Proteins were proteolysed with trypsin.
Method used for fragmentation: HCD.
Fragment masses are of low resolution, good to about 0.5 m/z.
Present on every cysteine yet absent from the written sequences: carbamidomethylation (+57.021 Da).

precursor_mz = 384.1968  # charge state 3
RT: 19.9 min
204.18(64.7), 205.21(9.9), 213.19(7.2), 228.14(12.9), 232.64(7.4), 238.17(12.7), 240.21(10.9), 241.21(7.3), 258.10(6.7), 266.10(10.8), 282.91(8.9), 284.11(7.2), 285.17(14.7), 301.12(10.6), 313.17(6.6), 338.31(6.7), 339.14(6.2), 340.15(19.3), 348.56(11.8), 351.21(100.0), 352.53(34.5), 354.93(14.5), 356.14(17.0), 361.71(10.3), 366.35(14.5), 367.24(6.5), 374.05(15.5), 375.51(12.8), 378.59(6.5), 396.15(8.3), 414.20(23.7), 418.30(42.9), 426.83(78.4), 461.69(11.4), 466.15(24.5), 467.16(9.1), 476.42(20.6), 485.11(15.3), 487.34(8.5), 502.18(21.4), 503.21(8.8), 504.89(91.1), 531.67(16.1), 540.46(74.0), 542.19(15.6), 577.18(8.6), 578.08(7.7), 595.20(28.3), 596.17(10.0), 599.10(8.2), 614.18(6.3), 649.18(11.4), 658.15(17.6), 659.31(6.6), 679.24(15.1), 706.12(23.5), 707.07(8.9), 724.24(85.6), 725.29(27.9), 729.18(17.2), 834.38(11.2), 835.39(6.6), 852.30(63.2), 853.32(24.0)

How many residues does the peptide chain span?
The peptide is 11 residues long.

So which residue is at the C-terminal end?
K, that is, lysine.

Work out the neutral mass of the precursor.
From (m/z − 1.00728) × 3 we get 1149.569 Da.

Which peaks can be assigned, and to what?
204.18: y2 +GK
351.21: y3 +F
466.15: y4 +D
595.20: y5 +E
724.24: y6 +E
852.30: y7 +K
426.83: y7++
476.42: y8++ +V
504.89: y9++ +G
540.46: y10++ +A
467.16: y4 M+1
596.17: y5 M+1
725.29: y6 M+1
853.32: y7 M+1

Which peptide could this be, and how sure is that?
AAGVKEEDFGK (high)

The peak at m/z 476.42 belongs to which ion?
The peak at m/z 476.42 is the ion y8++, which here means the last 8 residues (VKEEDFGK), charge 2+.

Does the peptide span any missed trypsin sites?
It contains 1, located after K5.

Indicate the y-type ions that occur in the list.
y2, y3, y4, y5, y6, y7, y8, y9 and y10.

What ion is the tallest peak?
Identity of m/z 351.21: y3 - the last 3 residues (FGK), charge 1+.